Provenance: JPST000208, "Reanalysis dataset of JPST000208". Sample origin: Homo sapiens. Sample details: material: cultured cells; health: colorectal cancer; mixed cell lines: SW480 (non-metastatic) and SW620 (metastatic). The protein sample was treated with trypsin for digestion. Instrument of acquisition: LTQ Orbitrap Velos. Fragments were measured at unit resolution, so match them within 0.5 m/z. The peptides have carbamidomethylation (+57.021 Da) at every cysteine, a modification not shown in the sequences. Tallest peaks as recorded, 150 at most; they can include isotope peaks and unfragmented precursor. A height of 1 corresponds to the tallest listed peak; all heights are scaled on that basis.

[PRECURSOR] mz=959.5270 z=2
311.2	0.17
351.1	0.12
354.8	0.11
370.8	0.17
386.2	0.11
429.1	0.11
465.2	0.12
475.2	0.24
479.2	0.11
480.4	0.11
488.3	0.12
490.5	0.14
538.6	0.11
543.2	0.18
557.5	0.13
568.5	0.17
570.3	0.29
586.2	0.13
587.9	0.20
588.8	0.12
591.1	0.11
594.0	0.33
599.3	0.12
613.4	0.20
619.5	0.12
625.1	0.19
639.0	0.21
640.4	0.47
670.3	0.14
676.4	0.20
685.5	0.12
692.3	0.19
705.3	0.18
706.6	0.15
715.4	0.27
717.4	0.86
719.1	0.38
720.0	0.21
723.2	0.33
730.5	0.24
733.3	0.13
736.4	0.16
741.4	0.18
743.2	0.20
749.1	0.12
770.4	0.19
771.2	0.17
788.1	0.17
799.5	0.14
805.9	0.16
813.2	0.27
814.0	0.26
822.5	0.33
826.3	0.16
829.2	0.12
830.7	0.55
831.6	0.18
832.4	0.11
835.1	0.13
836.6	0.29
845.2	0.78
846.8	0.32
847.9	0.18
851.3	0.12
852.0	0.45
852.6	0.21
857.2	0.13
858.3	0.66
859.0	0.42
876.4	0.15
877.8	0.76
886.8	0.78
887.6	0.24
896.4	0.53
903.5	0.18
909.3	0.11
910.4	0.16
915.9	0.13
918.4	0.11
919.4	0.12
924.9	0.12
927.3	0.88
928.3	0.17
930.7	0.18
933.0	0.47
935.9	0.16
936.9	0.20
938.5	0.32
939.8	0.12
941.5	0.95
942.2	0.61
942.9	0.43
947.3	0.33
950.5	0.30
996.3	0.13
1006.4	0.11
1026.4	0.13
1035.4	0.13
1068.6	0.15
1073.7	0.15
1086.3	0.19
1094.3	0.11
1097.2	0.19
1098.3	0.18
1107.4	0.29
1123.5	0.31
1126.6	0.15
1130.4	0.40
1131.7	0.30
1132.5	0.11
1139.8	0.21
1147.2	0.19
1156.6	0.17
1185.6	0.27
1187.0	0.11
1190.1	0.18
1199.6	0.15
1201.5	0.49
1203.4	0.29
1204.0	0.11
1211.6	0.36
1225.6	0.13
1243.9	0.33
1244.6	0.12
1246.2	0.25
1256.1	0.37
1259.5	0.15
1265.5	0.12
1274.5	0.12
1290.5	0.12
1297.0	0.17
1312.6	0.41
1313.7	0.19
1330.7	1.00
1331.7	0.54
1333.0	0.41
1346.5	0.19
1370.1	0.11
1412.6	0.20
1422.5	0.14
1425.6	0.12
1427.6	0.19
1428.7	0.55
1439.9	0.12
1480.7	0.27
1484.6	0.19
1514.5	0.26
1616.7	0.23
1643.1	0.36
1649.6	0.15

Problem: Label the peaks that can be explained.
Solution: 717.4 y6 | 830.7 y7 +I | 1073.7 y9 +DK | 1130.4 y10 +G | 1243.9 y11 +L | 1330.7 y12 +S | 852.0 y16^2+ | 475.2 b5 | 788.1 b8 +LSL | 845.2 b9 +G | 1201.5 b12 +DKI | 1428.7 b14 +NL | 822.5 b16^2+ +SQ | 570.3 b6-H2O | 770.4 b8-H2O | 386.2 b4-H2O or y3-NH3 | 950.5 precursor-H2O^2+ | 831.6 y7 M+1 | 1331.7 y12 M+1

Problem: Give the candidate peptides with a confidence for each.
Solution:
1. SQGMALSLGDKINLSQKK (very high, 99%)

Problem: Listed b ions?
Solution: b5, b8, b9, b12, b14 and b16.

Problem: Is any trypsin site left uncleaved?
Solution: 2; cleavage was missed after K11 and K17.